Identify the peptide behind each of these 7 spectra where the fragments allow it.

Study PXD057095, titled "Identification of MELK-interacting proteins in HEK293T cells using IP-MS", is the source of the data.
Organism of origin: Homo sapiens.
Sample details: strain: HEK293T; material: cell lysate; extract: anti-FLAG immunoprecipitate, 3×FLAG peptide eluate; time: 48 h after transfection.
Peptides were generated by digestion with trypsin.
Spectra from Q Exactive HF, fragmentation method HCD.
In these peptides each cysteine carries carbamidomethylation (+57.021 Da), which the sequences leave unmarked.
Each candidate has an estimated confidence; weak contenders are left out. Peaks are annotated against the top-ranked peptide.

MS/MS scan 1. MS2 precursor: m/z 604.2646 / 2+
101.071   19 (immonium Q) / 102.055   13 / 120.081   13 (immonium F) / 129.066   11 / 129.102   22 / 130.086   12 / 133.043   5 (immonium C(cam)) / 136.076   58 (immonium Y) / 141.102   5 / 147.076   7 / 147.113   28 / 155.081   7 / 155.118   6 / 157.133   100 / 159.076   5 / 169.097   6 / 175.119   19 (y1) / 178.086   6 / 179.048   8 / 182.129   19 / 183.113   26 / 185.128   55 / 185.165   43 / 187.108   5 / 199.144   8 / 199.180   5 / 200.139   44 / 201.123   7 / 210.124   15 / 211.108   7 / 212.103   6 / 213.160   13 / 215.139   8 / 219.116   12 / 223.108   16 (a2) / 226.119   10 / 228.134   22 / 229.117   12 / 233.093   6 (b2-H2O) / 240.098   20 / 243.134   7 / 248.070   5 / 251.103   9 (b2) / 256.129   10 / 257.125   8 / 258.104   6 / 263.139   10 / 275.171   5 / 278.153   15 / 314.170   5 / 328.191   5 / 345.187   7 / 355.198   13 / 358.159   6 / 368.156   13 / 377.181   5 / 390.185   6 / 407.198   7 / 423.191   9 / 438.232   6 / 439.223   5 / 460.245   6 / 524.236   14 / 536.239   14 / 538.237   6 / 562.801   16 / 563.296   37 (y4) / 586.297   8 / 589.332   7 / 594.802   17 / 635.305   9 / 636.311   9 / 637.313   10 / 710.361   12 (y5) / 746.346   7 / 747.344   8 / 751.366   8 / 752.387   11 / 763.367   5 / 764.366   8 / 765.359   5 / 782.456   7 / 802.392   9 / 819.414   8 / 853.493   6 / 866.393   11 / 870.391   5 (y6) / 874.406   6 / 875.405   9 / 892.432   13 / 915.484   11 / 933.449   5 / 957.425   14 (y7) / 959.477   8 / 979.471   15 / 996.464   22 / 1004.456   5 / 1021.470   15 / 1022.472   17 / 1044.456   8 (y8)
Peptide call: YSSCFPQYR, probable, 95%
Molecular formula: C54H74N14O16S
Precursor error: +1.5 ppm
Matched intensity: 17%
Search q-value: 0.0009
Protein: Keratinocyte proline-rich protein (KPRP, Q5T749)
Location: 214-222

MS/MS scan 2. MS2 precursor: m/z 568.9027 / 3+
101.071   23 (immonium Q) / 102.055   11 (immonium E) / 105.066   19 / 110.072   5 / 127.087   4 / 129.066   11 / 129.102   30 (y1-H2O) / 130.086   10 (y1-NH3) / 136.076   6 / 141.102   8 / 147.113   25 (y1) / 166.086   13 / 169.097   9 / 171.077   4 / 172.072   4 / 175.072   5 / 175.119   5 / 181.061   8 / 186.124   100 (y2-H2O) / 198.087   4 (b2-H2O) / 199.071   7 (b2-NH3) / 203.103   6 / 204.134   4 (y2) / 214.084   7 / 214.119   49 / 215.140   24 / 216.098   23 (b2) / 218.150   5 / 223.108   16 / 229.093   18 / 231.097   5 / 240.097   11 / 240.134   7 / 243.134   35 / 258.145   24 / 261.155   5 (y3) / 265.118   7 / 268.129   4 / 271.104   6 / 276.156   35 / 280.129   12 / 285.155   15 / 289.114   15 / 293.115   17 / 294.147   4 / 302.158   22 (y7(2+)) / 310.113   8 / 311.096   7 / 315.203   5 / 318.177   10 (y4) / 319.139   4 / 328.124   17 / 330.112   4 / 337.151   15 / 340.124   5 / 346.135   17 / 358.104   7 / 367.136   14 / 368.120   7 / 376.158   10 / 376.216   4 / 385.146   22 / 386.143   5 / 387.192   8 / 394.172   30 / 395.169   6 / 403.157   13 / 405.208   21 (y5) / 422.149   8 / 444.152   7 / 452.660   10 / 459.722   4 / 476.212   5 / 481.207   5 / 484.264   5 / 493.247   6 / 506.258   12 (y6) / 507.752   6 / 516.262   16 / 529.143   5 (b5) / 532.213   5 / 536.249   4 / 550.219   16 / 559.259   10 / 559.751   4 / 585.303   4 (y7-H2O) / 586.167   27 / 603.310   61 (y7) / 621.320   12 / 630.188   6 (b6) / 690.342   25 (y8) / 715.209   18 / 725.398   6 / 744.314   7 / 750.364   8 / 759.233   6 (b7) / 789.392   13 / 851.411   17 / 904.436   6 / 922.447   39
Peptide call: SQSSDTEQQSPTSGGGK with an aluminium ion in place of three protons (+23.958 Da); the site is not settled, probable, 90%
Protein: Eukaryotic translation initiation factor 4B (EIF4B, P23588)
Location: 495-511

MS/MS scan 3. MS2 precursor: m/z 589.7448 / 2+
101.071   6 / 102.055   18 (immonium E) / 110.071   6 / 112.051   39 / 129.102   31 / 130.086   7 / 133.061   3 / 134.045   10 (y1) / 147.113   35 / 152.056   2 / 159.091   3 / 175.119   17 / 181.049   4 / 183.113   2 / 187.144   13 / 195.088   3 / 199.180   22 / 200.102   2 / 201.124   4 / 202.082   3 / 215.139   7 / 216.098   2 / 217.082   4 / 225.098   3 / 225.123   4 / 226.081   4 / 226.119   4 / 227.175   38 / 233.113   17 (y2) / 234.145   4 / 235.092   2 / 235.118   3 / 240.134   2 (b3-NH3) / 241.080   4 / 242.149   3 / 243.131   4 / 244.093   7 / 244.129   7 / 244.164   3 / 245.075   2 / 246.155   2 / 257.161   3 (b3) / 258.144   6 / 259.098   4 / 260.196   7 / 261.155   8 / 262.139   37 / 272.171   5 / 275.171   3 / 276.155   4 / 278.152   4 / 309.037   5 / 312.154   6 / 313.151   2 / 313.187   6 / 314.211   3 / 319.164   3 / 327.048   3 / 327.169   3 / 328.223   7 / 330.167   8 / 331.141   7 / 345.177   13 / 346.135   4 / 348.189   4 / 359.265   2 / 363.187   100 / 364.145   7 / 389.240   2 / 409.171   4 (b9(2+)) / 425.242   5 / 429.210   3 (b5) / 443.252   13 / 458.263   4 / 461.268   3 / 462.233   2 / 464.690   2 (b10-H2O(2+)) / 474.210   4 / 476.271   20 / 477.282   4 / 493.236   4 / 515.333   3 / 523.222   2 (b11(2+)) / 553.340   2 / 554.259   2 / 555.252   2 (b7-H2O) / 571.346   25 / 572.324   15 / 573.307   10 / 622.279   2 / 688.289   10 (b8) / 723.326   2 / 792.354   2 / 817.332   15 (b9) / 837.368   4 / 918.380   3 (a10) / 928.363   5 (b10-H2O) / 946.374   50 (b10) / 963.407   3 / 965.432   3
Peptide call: KGAGDGSDEEVD, probable, 85%
Molecular formula: C45H71N13O24
Precursor error: +1.3 ppm
Matched intensity: 17%
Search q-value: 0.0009
Protein: Myosin-9 (MYH9, P35579)
Location: 1937-1948

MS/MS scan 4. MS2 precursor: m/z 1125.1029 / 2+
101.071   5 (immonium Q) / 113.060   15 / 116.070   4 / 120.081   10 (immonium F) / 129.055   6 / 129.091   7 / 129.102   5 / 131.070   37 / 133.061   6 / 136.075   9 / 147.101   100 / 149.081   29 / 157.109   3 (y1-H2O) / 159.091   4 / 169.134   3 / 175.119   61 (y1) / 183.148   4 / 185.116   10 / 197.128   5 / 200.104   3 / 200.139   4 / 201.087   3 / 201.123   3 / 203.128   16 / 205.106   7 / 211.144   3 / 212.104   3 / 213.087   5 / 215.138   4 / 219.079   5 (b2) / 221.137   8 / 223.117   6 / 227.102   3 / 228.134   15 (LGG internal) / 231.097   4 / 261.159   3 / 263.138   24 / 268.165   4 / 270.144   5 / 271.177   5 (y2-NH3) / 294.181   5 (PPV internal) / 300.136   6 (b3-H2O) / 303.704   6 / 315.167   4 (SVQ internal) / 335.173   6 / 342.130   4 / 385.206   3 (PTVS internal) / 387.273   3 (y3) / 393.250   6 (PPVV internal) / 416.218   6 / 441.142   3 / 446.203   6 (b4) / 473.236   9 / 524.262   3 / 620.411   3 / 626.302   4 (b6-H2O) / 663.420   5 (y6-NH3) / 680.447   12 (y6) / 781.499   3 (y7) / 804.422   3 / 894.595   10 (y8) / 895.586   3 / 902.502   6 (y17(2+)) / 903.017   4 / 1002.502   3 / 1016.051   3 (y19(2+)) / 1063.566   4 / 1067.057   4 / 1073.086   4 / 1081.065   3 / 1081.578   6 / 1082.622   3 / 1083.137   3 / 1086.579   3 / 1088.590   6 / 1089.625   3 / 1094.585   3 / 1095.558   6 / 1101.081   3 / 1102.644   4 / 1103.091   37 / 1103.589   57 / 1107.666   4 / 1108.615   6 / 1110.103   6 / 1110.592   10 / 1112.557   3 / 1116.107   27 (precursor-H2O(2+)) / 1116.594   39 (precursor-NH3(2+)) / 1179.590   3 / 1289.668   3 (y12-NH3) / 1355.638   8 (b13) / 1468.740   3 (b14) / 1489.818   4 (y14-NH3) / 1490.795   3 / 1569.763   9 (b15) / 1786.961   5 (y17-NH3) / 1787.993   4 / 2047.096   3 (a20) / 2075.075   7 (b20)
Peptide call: MSVQPTVSLGGFEITPPVVLR and a sodium ion in place of a proton (+21.982 Da), position not fixed by the fragments, unlikely, 35%

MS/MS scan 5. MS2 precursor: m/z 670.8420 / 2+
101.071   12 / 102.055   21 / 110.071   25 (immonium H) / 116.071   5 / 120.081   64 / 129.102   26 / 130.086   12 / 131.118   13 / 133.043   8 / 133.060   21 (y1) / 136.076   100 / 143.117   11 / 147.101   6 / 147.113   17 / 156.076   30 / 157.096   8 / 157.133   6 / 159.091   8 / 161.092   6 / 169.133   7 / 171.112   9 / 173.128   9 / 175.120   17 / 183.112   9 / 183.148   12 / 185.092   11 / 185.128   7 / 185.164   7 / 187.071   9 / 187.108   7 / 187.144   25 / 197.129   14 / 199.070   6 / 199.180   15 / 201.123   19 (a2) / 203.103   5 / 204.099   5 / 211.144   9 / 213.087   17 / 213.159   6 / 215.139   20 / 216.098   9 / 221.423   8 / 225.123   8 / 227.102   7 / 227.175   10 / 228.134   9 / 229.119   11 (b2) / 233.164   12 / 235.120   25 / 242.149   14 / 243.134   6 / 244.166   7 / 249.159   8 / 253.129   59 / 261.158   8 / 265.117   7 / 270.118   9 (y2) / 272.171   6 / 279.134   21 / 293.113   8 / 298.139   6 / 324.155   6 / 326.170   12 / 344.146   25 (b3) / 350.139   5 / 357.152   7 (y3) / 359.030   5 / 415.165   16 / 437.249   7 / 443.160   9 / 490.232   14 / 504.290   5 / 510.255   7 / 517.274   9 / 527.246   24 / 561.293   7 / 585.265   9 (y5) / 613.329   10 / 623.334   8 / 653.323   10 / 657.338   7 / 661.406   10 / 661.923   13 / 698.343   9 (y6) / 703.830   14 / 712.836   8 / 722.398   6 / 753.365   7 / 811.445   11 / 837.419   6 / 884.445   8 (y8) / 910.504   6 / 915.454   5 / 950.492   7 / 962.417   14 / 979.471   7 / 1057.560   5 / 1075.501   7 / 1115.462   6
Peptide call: LDDLSVLDLSHN, probable, 90%
Molecular formula: C57H93N15O22
Precursor error: +5.6 ppm
Matched intensity: 11%
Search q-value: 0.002
Protein: Protein flightless-1 homolog (FLII, Q13045)
Location: 103-114

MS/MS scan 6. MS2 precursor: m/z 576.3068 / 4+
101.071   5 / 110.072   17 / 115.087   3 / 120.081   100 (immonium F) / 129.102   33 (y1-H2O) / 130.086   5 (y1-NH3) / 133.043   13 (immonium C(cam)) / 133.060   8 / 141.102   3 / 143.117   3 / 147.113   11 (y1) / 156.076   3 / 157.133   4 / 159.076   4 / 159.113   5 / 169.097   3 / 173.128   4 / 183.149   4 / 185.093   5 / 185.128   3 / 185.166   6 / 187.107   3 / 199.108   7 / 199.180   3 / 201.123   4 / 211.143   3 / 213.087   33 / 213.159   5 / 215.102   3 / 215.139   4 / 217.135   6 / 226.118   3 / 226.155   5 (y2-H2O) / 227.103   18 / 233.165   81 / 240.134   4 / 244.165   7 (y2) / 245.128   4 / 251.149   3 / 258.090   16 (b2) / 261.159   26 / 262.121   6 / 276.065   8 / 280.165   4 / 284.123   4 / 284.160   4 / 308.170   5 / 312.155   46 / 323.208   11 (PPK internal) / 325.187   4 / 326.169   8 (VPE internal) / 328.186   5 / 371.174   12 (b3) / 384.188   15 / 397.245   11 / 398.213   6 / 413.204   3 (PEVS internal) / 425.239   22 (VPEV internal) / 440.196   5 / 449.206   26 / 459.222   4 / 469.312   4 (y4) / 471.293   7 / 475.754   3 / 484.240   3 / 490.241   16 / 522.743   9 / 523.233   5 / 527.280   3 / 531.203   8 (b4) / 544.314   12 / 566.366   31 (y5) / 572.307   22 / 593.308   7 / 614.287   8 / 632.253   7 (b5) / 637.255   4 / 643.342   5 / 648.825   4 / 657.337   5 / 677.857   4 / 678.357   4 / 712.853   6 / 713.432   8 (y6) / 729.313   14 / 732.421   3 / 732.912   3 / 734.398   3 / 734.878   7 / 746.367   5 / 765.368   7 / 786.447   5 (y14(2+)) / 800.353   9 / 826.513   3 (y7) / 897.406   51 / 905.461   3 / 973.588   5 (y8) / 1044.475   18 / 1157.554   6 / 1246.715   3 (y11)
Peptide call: PCICTVPEVSSVFIFPPKPK, confident, 99%
Molecular formula: C107H168N24O28S2
Precursor error: +3.5 ppm
Matched intensity: 31%
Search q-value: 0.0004

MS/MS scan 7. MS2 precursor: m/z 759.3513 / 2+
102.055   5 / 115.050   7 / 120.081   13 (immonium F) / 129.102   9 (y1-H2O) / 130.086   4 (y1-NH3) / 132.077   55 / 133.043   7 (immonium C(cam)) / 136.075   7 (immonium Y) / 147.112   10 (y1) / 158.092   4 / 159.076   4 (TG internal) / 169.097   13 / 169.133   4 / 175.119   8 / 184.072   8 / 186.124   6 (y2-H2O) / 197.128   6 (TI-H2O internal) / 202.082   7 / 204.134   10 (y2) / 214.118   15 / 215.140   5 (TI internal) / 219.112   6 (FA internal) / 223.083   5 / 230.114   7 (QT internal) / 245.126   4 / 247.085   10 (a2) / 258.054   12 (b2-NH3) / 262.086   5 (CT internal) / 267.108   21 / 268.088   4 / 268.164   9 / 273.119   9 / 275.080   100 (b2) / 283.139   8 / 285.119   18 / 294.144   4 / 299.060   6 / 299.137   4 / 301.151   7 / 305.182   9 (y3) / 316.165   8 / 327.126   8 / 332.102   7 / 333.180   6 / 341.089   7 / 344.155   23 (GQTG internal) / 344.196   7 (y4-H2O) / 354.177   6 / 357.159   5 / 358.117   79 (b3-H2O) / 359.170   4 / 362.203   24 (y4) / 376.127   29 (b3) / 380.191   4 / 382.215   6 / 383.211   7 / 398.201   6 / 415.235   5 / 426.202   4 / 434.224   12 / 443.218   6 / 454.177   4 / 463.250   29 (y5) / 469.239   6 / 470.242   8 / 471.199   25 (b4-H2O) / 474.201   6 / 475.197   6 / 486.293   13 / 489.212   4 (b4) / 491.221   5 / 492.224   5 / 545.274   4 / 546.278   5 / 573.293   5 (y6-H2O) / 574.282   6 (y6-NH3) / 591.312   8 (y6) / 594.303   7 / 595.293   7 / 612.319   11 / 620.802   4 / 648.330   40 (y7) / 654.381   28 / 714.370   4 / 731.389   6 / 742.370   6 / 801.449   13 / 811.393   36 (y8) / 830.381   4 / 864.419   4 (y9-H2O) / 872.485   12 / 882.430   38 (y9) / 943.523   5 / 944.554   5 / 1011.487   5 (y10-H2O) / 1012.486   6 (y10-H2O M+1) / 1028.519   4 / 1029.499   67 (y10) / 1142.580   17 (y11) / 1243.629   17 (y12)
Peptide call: NCTIFAYGQTGTGK, probable, 90%
Molecular formula: C65H100N18O22S
Precursor error: -6.6 ppm
Matched intensity: 58%
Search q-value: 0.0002
Protein: Kinesin-like protein KIF11 (KIF11, P52732)
Location: 98-111